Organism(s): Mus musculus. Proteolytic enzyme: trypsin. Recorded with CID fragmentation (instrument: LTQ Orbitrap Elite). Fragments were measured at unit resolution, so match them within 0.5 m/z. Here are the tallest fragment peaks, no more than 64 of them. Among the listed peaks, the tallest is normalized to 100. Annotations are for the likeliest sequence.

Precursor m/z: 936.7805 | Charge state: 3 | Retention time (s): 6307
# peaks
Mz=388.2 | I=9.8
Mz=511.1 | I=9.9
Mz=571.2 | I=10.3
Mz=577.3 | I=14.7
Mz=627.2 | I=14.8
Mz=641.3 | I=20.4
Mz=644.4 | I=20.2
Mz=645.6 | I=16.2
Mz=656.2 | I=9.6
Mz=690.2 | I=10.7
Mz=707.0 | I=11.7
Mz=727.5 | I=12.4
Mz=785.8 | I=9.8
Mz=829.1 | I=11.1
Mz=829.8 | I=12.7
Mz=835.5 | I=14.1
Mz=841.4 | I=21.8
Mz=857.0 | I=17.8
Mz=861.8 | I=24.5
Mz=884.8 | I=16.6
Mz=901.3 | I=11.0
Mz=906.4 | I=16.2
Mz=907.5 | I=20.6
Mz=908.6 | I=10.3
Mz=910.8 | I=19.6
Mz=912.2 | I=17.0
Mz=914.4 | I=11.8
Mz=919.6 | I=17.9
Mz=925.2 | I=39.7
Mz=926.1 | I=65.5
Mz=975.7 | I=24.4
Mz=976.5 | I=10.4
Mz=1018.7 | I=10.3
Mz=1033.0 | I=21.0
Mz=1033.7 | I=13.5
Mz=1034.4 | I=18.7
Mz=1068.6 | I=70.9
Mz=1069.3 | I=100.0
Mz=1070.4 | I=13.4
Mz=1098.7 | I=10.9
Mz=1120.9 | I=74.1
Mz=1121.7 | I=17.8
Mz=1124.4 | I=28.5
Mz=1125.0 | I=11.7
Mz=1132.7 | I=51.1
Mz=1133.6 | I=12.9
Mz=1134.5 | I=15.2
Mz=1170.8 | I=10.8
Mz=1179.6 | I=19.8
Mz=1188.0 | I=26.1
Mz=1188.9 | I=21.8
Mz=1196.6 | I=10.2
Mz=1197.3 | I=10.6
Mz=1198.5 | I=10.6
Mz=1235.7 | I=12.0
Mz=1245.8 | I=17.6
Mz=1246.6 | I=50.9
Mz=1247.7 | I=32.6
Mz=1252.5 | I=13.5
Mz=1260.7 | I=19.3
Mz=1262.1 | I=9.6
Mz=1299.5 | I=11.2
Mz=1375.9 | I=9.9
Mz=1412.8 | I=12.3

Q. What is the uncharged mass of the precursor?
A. 2807.320 Da, i.e. (m/z − 1.00728) × 3.

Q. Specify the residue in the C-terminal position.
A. Arginine, symbol R.

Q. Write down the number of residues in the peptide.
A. It contains 23 residues.

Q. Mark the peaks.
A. 644.4 y5, 906.4 y7, 511.1 y8++, 1134.5 y9, 690.2 y11++, 861.8 y14++, 975.7 y16++, 1033.0 y17++, 1068.6 y18++, 1132.7 y19++, 1260.7 y21++, 656.2 b5-NH3, 841.4 b7-H2O, 829.1 b14-H2O++, 1196.6 b20++ or y20++

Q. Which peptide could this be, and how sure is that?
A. QC[+57.0215]QQQADEVTEIMLNNFDKVLER
Match confidence: high
Could also be: none close

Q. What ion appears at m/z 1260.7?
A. The m/z 1260.7 peak is y21++, meaning the last 21 residues (QQQADEVTEIMLNNFDKVLER), charge 2+.

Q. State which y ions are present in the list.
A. y5, y7, y8, y9, y11, y14, y16, y17, y18, y19 and y21.

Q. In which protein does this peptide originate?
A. Vesicle-associated membrane protein 5 (Vamp5, Q9Z2P8), residues 8 to 30.